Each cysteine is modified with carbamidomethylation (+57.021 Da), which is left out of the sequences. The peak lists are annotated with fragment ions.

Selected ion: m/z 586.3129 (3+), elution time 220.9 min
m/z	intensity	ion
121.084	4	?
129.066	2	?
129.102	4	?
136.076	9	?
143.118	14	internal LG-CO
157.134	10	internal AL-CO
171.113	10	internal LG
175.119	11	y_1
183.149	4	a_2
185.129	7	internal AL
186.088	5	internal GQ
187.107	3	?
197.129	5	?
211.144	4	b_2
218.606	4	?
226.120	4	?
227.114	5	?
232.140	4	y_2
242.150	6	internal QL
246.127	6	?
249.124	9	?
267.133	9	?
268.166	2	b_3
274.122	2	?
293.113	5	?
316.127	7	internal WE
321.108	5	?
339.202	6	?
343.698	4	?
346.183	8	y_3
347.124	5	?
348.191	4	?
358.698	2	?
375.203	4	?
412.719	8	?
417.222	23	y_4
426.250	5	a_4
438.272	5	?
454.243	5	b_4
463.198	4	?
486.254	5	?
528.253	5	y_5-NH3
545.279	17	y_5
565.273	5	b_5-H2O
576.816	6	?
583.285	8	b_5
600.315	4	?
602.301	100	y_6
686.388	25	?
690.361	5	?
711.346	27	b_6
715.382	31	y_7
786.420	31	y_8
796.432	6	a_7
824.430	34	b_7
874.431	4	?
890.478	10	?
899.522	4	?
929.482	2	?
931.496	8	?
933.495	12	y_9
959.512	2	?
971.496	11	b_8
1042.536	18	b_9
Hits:
1. PLGWEQLFALGQANGR (0.99)
Modified residues: none | Calculated mass: 1755.9057 Da | Error: +6.4 ppm | Matched intensity: 69% | Stretches of unproven order: P1-L2

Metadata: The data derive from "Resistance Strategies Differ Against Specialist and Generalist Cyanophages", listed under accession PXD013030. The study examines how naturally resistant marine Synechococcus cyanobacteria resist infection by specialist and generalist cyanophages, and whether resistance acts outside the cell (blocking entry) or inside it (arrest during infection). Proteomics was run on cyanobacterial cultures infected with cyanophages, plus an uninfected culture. Recorded for this sample: organism: Synechococcus; treatment: cyanophage infection. Cleaved with trypsin. Spectra were acquired by HCD fragmentation; the instrument was Q Exactive.